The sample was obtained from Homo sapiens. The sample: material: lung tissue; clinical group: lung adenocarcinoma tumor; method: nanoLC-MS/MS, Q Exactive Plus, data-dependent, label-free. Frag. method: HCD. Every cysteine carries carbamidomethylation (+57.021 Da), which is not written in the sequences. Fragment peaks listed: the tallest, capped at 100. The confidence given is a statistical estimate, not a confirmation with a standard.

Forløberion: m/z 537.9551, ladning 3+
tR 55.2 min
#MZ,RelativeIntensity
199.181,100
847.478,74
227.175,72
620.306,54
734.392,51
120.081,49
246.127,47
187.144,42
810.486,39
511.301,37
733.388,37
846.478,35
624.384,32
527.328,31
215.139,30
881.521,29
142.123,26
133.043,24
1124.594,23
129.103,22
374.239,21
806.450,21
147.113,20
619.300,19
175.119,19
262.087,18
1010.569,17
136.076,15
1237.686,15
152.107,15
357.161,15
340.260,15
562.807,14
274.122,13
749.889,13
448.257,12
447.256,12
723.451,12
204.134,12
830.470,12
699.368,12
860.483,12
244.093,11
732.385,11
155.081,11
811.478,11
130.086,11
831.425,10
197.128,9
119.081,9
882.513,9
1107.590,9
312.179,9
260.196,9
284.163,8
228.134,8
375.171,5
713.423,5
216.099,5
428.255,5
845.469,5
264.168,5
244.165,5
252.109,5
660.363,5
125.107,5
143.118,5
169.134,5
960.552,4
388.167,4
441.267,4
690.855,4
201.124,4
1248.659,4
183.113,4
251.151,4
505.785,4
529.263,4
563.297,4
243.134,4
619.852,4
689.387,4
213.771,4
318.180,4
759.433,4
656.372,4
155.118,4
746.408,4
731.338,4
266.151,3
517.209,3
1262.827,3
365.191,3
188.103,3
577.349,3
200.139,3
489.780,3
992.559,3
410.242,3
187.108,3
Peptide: LTCLNEASVLHNLK
Reliability: 0.99
PTMs: only the fixed ones; Elemental formula: C69H118N20O22S; Intensity explained: 35%; Observed mass: 1610.843 Da
Identified fragments: y1-H2O 129.10, y1-NH3 130.09, imm. C(cam) 133.04, y1 147.11, a2 187.14, b2-H2O 197.13, b2 215.14, y2 260.20, b3-H2O 357.16, int. LHN 365.19, y3 374.24, b3 375.17, int. CLN 388.17, y8++ 441.27, y9++ 505.79, y4 511.30, int. CLNE 517.21, y10++ 562.81, y5 624.38, y12-NH3++ 690.86, y12++ 699.37, y6 723.45, b6 731.34, b13++ 733.39, y13++ 749.89, y7 810.49, y8 881.52, y9-H2O 992.56, y9 1010.57, y10-NH3 1107.59, y10 1124.59, y11 1237.69